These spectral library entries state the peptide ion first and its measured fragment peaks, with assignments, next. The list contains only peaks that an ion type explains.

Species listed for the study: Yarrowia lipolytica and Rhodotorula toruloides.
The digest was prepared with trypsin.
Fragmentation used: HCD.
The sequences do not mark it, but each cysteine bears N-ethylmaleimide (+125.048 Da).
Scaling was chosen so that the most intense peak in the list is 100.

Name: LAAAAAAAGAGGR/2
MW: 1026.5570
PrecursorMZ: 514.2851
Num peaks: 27
115.086 4 internal AA-CO
143.081 9 internal AA
157.133 26 a2
175.120 3 y1
185.128 51 b2
214.118 17 internal AAA
256.165 45 b3
285.155 25 internal AAAA
289.163 5 y3
299.207 15 a4
327.202 23 b4
360.198 6 y4
370.243 12 a5
398.239 22 b5
417.220 52 y5
422.222 6 y11^2
441.282 7 a6
469.275 19 b6
488.257 54 y6
540.312 16 b7
559.294 79 y7
611.355 5 b8
630.331 100 y8
701.367 95 y9
772.404 47 y10
843.440 58 y11
914.472 9 y12
Confidence: confident, 99%

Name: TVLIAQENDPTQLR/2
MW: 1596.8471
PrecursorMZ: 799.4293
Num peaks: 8
173.128 23 a2
201.122 63 b2
314.206 84 b3
614.360 81 y5
843.436 32 y7
972.474 50 y8
1100.529 50 y9
1171.571 100 y10
Confidence: confident, 99%